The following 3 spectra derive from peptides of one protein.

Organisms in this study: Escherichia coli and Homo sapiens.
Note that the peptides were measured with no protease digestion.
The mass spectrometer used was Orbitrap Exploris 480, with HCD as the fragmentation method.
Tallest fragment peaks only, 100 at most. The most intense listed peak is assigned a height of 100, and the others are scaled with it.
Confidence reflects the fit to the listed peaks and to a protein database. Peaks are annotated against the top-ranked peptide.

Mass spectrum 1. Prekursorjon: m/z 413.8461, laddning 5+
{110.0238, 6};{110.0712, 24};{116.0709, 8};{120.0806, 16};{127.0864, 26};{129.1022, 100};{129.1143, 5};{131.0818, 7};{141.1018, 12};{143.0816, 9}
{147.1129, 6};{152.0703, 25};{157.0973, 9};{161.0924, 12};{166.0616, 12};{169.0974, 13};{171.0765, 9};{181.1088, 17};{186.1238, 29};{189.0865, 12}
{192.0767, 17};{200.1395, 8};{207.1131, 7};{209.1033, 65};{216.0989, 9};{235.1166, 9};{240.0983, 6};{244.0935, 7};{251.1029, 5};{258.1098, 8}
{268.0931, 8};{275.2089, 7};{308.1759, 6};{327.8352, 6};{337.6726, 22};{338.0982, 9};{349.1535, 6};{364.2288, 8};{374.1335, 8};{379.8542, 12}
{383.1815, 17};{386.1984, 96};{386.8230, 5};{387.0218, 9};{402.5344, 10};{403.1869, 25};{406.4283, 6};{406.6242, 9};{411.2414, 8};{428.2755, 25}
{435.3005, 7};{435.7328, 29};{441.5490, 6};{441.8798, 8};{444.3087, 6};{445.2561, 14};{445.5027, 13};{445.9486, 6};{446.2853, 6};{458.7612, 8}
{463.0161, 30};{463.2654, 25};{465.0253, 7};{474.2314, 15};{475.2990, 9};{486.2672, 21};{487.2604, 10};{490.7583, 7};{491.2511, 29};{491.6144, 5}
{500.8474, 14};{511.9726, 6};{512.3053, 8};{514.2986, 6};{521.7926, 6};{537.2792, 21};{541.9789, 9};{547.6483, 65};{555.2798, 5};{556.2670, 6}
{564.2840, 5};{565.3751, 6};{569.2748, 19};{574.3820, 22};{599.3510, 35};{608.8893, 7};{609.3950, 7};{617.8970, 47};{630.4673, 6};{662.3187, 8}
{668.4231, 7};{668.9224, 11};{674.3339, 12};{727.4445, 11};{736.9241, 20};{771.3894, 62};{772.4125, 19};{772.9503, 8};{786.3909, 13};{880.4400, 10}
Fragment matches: 120.0806 F immonium, 129.1022 a2, 147.1129 y1, 157.0973 b2, 275.2089 y2, 435.3005 y7-H2O²⁺, 444.3087 y7²⁺, 445.9486 y11³⁺, 446.2853 y11³⁺ 13C, 500.8474 y8²⁺, 514.2986 b5, 565.3751 y9-H2O²⁺, 574.3820 y9²⁺, 608.8893 y10-H2O²⁺, 609.3950 y10-H2O²⁺ 13C, 617.8970 y10²⁺, 630.4673 y5, 668.4231 y11²⁺, 668.9224 y11²⁺ 13C
Candidates, best first:
- GVKQTESTSFLEKKVKKK, 0.99

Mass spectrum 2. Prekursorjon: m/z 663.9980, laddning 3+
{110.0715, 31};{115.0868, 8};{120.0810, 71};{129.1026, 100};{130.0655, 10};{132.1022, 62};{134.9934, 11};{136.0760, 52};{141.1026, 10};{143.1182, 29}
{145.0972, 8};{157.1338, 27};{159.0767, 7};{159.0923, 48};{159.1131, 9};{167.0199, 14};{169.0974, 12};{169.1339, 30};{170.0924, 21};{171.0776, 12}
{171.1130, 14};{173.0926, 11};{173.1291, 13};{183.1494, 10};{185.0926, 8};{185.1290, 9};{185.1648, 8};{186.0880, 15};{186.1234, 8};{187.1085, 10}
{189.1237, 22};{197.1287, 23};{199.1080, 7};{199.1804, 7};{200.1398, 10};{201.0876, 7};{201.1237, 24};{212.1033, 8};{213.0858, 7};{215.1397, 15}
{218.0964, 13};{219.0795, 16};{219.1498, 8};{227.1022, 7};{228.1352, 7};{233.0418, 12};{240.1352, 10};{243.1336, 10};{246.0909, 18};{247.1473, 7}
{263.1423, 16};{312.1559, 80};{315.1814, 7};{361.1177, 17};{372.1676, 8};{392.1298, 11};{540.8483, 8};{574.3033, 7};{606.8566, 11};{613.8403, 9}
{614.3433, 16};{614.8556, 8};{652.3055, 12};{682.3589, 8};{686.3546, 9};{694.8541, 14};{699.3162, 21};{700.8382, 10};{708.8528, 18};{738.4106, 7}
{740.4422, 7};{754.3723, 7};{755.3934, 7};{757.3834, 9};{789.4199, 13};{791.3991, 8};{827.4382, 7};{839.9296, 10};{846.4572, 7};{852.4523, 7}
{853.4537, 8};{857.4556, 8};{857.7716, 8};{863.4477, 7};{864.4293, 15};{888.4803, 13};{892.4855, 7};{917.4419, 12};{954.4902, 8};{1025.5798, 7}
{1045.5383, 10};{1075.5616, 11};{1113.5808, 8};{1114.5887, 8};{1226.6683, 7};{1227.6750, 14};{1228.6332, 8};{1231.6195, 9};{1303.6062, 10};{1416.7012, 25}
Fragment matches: 132.1022 y1, 136.0760 Y immonium, 159.0923 W immonium, 186.0880 b2, 263.1423 y2, 372.1676 b3, 652.3055 b10²⁺, 708.8528 b11²⁺, 757.3834 b12²⁺, 864.4293 b14²⁺, 954.4902 b7, 1303.6062 b10, 1416.7012 b11
Candidates, best first:
- ANWKYKYGYEIPVDML, 0.99

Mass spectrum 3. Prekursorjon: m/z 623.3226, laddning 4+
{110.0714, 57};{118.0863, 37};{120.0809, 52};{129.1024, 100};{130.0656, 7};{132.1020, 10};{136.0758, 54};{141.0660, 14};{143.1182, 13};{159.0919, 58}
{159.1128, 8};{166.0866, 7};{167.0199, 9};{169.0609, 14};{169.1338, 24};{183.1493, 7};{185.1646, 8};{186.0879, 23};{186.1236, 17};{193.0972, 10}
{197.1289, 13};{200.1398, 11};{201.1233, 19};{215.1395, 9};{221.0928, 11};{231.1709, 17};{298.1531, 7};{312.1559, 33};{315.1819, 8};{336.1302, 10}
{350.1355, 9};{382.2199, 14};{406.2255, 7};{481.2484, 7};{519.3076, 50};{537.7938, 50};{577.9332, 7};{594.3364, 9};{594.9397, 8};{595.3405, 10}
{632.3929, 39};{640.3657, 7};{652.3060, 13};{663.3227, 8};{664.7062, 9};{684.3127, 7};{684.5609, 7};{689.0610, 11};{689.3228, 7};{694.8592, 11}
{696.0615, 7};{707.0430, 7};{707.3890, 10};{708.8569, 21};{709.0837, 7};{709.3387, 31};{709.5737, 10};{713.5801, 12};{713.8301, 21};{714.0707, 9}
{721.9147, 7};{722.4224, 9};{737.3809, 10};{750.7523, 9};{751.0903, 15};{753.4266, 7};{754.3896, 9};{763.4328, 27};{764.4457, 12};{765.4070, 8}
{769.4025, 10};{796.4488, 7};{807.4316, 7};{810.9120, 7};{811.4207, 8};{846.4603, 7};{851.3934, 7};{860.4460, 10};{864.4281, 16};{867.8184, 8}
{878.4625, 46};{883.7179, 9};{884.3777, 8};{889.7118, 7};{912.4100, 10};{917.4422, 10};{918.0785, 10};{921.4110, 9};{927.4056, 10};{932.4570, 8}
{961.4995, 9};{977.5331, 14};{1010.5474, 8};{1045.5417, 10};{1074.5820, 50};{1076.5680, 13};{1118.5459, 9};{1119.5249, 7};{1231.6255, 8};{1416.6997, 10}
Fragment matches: 132.1020 y1, 136.0758 Y immonium, 159.0919 W immonium, 169.0609 b2-NH3, 186.0879 b2, 200.1398 y3-NH3²⁺, 312.1559 PVD internal, 350.1355 GYE internal, 382.2199 y6²⁺, 519.3076 y4, 537.7938 y9²⁺, 594.3364 y10²⁺, 632.3929 y5, 652.3060 b10²⁺, 663.3227 b5, 707.0430 y17³⁺, 708.8569 b11²⁺, 763.4328 y6, 860.4460 y7-H2O, 864.4281 b14²⁺, 878.4625 y7, 977.5331 y8, 1074.5820 y9, 1416.6997 b11
Candidates, best first:
- ANWKYKYGYEIPVDMLCKRI, 0.99

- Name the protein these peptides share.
  Proteasome subunit alpha type-6 (PSMA6, P60900, Homo sapiens).

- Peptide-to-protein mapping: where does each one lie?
  ANWKYKYGYEIPVDML (99-114), ANWKYKYGYEIPVDMLCKRI (99-118), GVKQTESTSFLEKKVKKK (169-186).

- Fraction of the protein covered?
  15% (38 of 246 residues).